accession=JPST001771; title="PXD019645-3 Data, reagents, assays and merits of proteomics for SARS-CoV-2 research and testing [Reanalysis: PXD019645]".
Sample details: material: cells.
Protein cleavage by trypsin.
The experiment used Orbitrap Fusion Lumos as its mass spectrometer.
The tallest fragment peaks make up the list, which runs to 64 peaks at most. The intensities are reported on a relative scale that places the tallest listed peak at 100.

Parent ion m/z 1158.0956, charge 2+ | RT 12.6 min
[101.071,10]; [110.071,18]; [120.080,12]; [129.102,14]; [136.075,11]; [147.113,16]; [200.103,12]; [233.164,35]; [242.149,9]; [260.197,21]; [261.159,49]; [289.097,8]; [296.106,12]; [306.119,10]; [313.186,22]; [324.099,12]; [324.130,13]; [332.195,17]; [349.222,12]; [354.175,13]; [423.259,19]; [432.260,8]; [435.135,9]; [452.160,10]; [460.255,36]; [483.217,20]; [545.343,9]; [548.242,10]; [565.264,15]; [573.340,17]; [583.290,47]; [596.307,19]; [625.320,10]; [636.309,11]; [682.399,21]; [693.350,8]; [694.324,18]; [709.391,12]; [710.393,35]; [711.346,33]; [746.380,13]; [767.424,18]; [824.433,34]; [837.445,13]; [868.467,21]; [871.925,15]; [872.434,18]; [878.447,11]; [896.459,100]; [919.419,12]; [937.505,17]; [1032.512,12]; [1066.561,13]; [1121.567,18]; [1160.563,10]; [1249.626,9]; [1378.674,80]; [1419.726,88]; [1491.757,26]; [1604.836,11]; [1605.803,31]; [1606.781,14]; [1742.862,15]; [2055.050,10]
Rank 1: FLAQLHGEPQQELLQC[+57.0215]YLK
P(correct): 0.99
Modifications: carbamidomethylation on C16 | Theoretical neutral mass: 2314.1780 Da | Explained intensity: 90% | Backbone bonds with an ion: 16 of 18 | Precursor neutral mass: 2314.177 Da | Order not shown by the fragments: F1-L2, P9-Q10
What each peak is:
[101.071,10] "imm(Q)"; [110.071,18] "imm(H)"; [120.080,12] "imm(F)"; [129.102,14] "y1-H2O"; [136.075,11] "imm(Y)"; [147.113,16] "y1"; [200.103,12] "int(AQ)"; [233.164,35] "a2"; [242.149,9] "int(QL)"; [260.197,21] "y2"; [261.159,49] "b2"; [289.097,8] "int(QC[+57.0215])"; [296.106,12] "int(C[+57.0215]Y-CO)"; [306.119,10] "int(HGE-H2O)"; [313.186,22] "int(LAQ)"; [324.099,12] "int(C[+57.0215]Y)"; [324.130,13] "int(HGE)"; [332.195,17] "b3"; [349.222,12] "?"; [354.175,13] "int(PQQ)"; [423.259,19] "y3"; [432.260,8] "a4"; [435.135,9] "?"; [452.160,10] "int(QC[+57.0215]Y)"; [460.255,36] "b4"; [483.217,20] "int(EPQQ)"; [545.343,9] "a5"; [548.242,10] "?"; [565.264,15] "?"; [573.340,17] "b5"; [583.290,47] "y4"; [596.307,19] "int(PQQEL)"; [625.320,10] "b11²⁺"; [636.309,11] "?"; [682.399,21] "a6"; [693.350,8] "?"; [694.324,18] "y5-NH3"; [709.391,12] "int(PQQELL)"; [710.393,35] "b6"; [711.346,33] "y5"; [746.380,13] "b13²⁺"; [767.424,18] "b7"; [824.433,34] "y6"; [837.445,13] "?"; [868.467,21] "a8"; [871.925,15] "y14²⁺"; [872.434,18] "y14²⁺ isotope"; [878.447,11] "b8-H2O"; [896.459,100] "b8"; [919.419,12] "?"; [937.505,17] "y7"; [1032.512,12] "?"; [1066.561,13] "y8"; [1121.567,18] "b10"; [1160.563,10] "?"; [1249.626,9] "b11"; [1378.674,80] "b12"; [1419.726,88] "y11"; [1491.757,26] "b13"; [1604.836,11] "b14"; [1605.803,31] "y13"; [1606.781,14] "?"; [1742.862,15] "y14"; [2055.050,10] "y17"